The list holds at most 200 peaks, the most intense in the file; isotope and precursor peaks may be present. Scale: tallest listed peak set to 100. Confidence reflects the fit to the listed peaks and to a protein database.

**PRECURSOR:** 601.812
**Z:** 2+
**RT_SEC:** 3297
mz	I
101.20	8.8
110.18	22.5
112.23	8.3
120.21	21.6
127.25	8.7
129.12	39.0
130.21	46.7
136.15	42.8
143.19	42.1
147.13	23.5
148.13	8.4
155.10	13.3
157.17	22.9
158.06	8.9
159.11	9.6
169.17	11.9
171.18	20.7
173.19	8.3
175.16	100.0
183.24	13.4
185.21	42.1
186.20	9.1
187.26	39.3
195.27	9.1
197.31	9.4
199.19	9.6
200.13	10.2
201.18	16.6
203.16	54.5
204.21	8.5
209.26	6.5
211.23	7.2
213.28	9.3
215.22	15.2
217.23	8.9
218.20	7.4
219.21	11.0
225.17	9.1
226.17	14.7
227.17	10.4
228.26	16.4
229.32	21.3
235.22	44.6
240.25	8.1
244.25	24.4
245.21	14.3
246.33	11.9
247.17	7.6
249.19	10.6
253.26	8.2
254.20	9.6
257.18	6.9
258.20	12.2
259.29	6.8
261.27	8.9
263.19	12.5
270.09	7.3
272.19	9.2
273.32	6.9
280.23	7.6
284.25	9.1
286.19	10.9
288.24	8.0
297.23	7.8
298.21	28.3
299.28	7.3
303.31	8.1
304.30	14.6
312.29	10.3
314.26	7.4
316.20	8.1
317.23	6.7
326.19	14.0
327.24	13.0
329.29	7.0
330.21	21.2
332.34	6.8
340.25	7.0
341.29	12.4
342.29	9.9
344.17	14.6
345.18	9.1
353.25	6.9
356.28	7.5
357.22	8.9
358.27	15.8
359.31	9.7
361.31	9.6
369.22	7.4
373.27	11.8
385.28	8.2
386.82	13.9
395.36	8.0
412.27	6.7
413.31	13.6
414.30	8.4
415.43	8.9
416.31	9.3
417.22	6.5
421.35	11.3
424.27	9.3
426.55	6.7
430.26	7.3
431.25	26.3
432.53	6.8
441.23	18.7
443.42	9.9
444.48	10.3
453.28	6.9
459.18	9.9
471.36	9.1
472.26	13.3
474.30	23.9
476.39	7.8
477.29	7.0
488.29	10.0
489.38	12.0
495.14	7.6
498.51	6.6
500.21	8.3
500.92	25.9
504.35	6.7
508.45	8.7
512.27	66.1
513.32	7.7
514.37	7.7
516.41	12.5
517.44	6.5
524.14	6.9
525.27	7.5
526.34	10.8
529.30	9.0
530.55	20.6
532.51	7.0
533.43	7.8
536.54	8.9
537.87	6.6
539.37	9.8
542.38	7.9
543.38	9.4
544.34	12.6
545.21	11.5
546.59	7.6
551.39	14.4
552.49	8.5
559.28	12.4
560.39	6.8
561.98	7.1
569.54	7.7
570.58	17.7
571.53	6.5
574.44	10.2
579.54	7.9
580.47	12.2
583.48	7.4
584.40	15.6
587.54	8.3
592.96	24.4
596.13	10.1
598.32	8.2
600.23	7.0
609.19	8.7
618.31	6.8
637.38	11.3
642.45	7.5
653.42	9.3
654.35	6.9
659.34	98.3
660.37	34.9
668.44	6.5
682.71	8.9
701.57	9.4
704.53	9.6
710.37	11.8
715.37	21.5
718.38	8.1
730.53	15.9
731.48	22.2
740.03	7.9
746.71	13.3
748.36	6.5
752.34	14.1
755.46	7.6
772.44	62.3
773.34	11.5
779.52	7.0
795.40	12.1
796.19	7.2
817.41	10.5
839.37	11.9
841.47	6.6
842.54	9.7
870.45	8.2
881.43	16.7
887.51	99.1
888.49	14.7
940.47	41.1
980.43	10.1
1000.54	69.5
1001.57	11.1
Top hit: TTLDLFAHER (almost certain, 99%)
Modifications: none
Elemental formula: C53H83N15O17
Share of listed intensity explained: 31%
Measured neutral mass: 1201.609 Da
Residues whose order the peaks leave open: H8-R10
Fragment assignments: 110.18: H immonium, 120.21: F immonium, 157.17: y1-H2O, 175.16: y1 or a2, 185.21: b2-H2O, 203.16: b2, 286.19: y2-H2O, 288.24: a3, 298.21: b3-H2O, 316.20: b3, 424.27: y3-NH3, 431.25: b4, 441.23: y3, 512.27: y4, 513.32: y4 M+1, 526.34: b5-H2O, 544.34: b5, 592.96: precursor-H2O++, 659.34: y5, 660.37: y5 M+1, 755.46: y6-NH3, 772.44: y6, 773.34: y6 M+1, 887.51: y7, 888.49: y7 M+1, 1000.54: y8, 1001.57: y8 M+1

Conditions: The sample under study is from Salmonella phage SPN3US. Experimental condition: material: cells; medium: M9CA medium with glucose. The peptides result from digestion with trypsin. Mass spectrometer: Orbitrap Fusion Lumos. The fragment scans are low resolution (about ±0.5 m/z).